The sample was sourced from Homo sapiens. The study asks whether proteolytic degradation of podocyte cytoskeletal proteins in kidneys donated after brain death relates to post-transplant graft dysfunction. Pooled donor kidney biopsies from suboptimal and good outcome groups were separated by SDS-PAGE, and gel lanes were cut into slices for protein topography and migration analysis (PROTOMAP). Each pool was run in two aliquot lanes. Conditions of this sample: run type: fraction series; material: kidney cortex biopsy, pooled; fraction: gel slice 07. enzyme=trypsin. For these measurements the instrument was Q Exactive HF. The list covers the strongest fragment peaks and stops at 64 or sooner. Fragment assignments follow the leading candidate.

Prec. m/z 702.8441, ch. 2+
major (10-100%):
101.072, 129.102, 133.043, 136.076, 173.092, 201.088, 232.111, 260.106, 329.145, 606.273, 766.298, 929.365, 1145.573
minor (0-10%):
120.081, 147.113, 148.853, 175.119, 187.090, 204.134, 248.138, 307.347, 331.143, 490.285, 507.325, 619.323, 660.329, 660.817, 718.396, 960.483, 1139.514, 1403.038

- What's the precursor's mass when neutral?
  (m/z − 1.00728) × 2 = 1403.674 Da.

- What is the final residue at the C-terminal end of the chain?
  Residue: lysine (K).

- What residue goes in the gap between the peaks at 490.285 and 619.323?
  Observed 129.038, residue mass 129.043, matched to glutamate (E).

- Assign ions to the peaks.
  m/z 147.113: y1
m/z 490.285: y4
m/z 619.323: y5
m/z 718.396: y6
m/z 960.483: y8
m/z 1145.573: y10
m/z 260.106: b2
m/z 331.143: b3
m/z 129.102: y1-18
m/z 133.043: a1
m/z 232.111: a2
m/z 101.072: imm Q

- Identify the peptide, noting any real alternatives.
  C[+57.0215]VANNQVETLEK
Conf.: 0.99

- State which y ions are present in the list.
  y1, y4, y5, y6, y8 and y10.

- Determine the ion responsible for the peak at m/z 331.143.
  It is b3 at m/z 331.143: the first 3 residues (CVA), charge 1+.

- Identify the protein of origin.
  Leucine-rich PPR motif-containing protein, mitochondrial (LRPPRC, P42704), residues 930 to 941.